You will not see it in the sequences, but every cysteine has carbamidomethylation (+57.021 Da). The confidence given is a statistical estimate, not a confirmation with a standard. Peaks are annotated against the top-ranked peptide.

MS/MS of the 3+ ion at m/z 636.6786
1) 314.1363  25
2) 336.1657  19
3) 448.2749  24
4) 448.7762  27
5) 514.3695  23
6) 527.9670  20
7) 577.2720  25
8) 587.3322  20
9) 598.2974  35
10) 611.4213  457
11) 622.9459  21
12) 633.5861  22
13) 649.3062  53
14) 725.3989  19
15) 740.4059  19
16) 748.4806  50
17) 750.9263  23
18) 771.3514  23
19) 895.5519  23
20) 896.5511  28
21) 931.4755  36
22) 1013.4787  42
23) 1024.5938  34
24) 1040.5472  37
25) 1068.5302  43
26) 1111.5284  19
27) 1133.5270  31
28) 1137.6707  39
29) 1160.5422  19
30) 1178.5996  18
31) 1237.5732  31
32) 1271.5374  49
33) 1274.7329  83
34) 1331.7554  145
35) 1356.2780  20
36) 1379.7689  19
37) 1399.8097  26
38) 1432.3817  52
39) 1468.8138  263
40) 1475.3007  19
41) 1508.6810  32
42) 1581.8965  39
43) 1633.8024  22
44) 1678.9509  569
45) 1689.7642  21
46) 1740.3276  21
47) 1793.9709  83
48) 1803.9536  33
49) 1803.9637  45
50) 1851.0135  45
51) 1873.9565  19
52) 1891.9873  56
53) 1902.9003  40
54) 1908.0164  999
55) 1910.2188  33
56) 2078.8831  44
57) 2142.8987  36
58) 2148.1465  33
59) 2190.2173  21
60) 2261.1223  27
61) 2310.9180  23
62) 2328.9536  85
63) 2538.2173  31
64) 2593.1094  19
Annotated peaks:
514.3695: y4+
611.4213: y5+ +P
748.4806: y6+ +H
895.5519: y7+ +F
448.2749: y7++
1024.5938: y8+ +E
1137.6707: y9+ +I
1274.7329: y10+ +H
1331.7554: y11+ +G
1468.8138: y12+ +H
1581.8965: y13+ +I
527.9670: y13+++
1678.9509: y14+ +P
1793.9709: y15+ +D
577.2720: b5+
771.3514: b7+ +GH
1013.4787: b9+ +IE
1160.5422: b10+ +F
649.3062: b11++ +H
1908.0164: precursor+
448.7762: y7++ 13C
Interpretation: NDPIHGHIEFHPLLIR
Assignment confidence: 99%
Modifications: none | Formula: C88H134N26O22 | Calculated mass: 1907.0166 Da | Precursor mass error: -1.4 ppm | Share of listed intensity explained: 70% | Protein match: Deoxynucleoside triphosphate triphosphohydrolase SAMHD1 (Samhd1, Q60710) | Organism: Mus musculus | Termini: one end was not made by the enzyme | Order not fixed by the main ion series: L13-R16

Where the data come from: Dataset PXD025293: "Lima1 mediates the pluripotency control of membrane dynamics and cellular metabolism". The sample was taken from Mus musculus. Experimental condition: treatment: proximity-dependent biotinylation of Lima1 interactors; extract: anti-biotin antibody enrichment of biotinylated peptides. The proteins had been digested by trypsin. Instrument for these spectra: timsTOF Pro. Peaks come from MaxQuant's processed lists, in which most multiply charged fragments are given as 1+.